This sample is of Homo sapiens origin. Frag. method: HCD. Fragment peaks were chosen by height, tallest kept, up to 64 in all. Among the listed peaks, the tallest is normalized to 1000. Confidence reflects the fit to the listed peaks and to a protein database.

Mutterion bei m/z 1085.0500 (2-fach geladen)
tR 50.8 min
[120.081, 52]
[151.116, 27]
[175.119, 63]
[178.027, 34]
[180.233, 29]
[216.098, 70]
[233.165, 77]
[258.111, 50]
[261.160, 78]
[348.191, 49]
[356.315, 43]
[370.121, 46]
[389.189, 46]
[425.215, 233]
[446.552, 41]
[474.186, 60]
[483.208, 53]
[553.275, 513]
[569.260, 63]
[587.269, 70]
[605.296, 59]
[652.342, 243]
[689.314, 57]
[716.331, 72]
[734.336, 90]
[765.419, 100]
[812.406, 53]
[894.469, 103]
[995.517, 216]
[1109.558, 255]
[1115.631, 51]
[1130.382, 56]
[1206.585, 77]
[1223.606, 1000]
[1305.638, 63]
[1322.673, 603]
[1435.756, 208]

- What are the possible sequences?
  LFSQEELVNNTELVQSYR (near certain, 99%)

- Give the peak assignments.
  175.12 y1
425.22 y3
553.28 y4
652.34 y5
765.42 y6
894.47 y7
995.52 y8
1109.56 y9
1223.61 y10
1322.67 y11
1435.76 y12
261.16 b2
348.19 b3
605.30 b5
734.34 b6
1206.59 y10-NH3
1305.64 y11-NH3
716.33 b6-H2O
233.17 a2
216.10 internal-SQ
258.11 internal-QE
474.19 internal-SQEE
120.08 immonium F

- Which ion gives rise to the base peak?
  The m/z 1223.606 peak is y10, meaning the last 10 residues (NNTELVQSYR), charge 1+.

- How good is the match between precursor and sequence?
  Theory gives m/z 1085.0448; the error is then +4.8 ppm.